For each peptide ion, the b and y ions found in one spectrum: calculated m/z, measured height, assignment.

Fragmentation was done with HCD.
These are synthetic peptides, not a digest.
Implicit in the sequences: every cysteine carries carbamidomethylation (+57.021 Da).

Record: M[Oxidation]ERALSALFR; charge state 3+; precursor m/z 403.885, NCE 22
175.119:80 [y1], 217.097:20 [b3^2], 218.139:160 [y3^2], 252.615:120 [b4^2], 253.658:90 [y4^2]
277.085:10 [b2], 297.174:190 [y5^2], 309.157:200 [b5^2], 322.187:720 [y2], 352.673:250 [b6^2]
353.716:20 [y6^2], 388.192:70 [b7^2], 433.186:30 [b3], 435.271:1000 [y3], 467.285:120 [y8^2]
504.223:410 [b4], 506.309:630 [y4], 531.806:190 [y9^2], 593.341:940 [y5], 617.308:350 [b5]
704.340:150 [b6], 706.425:20 [y6], 775.377:170 [b7]

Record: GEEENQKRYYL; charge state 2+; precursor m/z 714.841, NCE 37
132.102:60 [y1], 187.071:1000 [b2], 295.165:110 [y2], 316.114:280 [b3], 445.157:70 [b4]
486.231:120 [b8^2], 492.767:110 [y7^2], 557.288:110 [y8^2], 567.762:80 [b9^2], 614.330:540 [y4]
621.809:180 [y9^2], 686.331:70 [y10^2], 742.425:490 [y5], 870.483:330 [y6], 971.454:120 [b8]
984.526:610 [y7], 1113.569:300 [y8], 1242.611:330 [y9]

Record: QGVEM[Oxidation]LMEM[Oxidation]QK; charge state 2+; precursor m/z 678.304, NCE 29
147.113:310 [y1], 186.087:300 [b2], 275.171:140 [y2], 285.156:470 [b3], 414.198:70 [b4]
422.207:510 [y3], 471.708:60 [y7^2], 551.249:680 [y4], 561.234:50 [b5], 682.290:1000 [y5]
795.374:740 [y6], 942.409:470 [y7], 1071.452:520 [y8], 1170.520:50 [y9], 1227.542:60 [y10]

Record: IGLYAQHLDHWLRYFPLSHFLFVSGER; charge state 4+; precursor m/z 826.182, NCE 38
171.113:400 [b2], 175.119:830 [y1], 181.095:50 [y3^2], 284.197:280 [b3], 304.162:50 [y2]
361.183:80 [y3], 448.215:340 [y4], 546.285:60 [y9^2], 547.283:500 [y5], 667.836:40 [b11^2]
694.352:980 [y6], 768.404:60 [y13^2], 783.415:170 [b7], 802.428:180 [b13^2], 807.436:1000 [y7]
840.438:70 [y20^3], 883.960:120 [b14^2], 896.499:50 [b8], 952.489:70 [y23^3], 954.504:700 [y8]
957.494:230 [b15^2], 984.528:110 [y16^2], 1006.021:110 [b16^2], 1011.526:120 [b9], 1062.562:70 [b17^2]
1063.545:70 [y26^3], 1077.568:70 [y17^2], 1091.563:140 [y9], 1106.078:60 [b18^2], 1146.097:150 [y18^2]
1178.595:110 [y10], 1203.611:110 [y19^2], 1260.153:60 [y20^2], 1388.732:110 [y12]

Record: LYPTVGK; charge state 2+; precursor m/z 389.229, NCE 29
147.113:60 [y1], 204.134:260 [y2], 251.155:300 [y5^2], 277.155:80 [b2], 303.203:390 [y3]
404.250:220 [y4], 501.303:1000 [y5], 664.366:70 [y6]

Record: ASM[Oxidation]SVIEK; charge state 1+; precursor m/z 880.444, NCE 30
147.113:170 [y1], 276.155:300 [y2], 306.112:170 [b3], 389.239:1000 [y3], 393.144:420 [b4]
488.308:250 [y4], 492.212:480 [b5], 575.340:310 [y5], 605.296:200 [b6], 722.375:90 [y6]

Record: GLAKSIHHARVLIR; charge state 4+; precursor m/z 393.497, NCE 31
171.113:60 [b2], 175.119:200 [y1], 288.203:20 [y2], 288.856:90 [y7^3], 328.732:10 [y5^2]
334.542:50 [y8^3], 364.250:100 [y6^2], 401.247:40 [y10^3], 432.780:340 [y7^2], 443.946:240 [y11^3]
457.277:20 [b5], 467.625:90 [y12^3], 500.355:20 [y4], 501.309:320 [y8^2], 557.851:230 [y9^2]
570.361:10 [b6], 585.846:10 [b11^2], 601.367:1000 [y10^2], 665.415:160 [y11^2], 707.420:10 [b7]

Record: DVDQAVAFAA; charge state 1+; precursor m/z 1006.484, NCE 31
215.103:210 [b2], 330.130:130 [b3], 458.188:210 [b4], 529.225:1000 [b5], 628.294:280 [b6]
699.331:180 [b7], 846.399:70 [b8]

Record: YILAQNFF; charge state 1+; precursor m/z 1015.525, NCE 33
277.155:1000 [b2], 313.155:90 [y2], 390.239:590 [b3], 461.276:210 [b4], 555.256:70 [y4]
589.334:110 [b5], 703.377:100 [b6], 850.446:70 [b7]

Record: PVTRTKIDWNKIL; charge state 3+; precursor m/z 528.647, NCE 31
132.102:420 [y1], 197.128:140 [b2], 245.186:200 [y2], 298.176:10 [b3], 342.214:150 [b6^2]
373.281:50 [y3], 398.756:170 [b7^2], 454.277:20 [b4], 456.269:250 [b8^2], 549.309:130 [b9^2]
555.325:10 [b5], 606.330:190 [b10^2], 643.883:10 [y10^2], 670.378:1000 [b11^2], 673.403:90 [y5]
683.420:150 [b6], 694.406:190 [y11^2], 726.920:260 [b12^2], 743.941:140 [y12^2], 788.430:60 [y6]
796.504:50 [b7], 901.514:20 [y7], 911.531:60 [b8], 1097.610:30 [b9], 1211.653:20 [b10]